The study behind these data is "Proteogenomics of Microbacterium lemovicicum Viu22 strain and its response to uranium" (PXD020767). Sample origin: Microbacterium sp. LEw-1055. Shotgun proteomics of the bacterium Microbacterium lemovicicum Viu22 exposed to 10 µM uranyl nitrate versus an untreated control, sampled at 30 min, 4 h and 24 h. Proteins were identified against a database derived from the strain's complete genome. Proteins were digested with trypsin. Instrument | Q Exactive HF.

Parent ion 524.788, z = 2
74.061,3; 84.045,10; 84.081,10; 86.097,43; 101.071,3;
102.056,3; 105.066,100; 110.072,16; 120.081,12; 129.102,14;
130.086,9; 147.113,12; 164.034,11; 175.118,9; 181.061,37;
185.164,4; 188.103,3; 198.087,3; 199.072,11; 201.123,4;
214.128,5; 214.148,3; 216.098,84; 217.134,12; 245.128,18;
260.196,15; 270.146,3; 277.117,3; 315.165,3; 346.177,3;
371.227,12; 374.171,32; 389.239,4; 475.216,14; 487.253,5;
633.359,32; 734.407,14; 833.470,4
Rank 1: SQVTPFELK
Confidence in the match: firm, 99%
Mods: none
Formula: C48H77N11O15
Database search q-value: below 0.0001
Neutral mass: 1047.561 Da
Residues whose order the peaks leave open: S1-Q2, P5-F6
Peak identities:
ion	m/z
b2	216.098
imm(L/I)	86.097
internal PFE	374.171
y5	633.359
internal PF	245.128
y2	260.196
y1-H2O	129.102
y6	734.407
internal TPFE	475.216
internal PF-CO	217.134
y3-H2O	371.227
imm(F)	120.081
y1	147.113
b2-NH3	199.072
imm(K-NH3)	84.081
imm(E-H2O)	84.045
y1-NH3	130.086
internal PFEL	487.253
y7	833.470
internal VT	201.123
y3	389.239
imm(T)	74.061
b3	315.165
imm(Q)	101.071
imm(E)	102.056
internal TPF	346.177
b2-H2O	198.087
internal FE	277.117
a2	188.103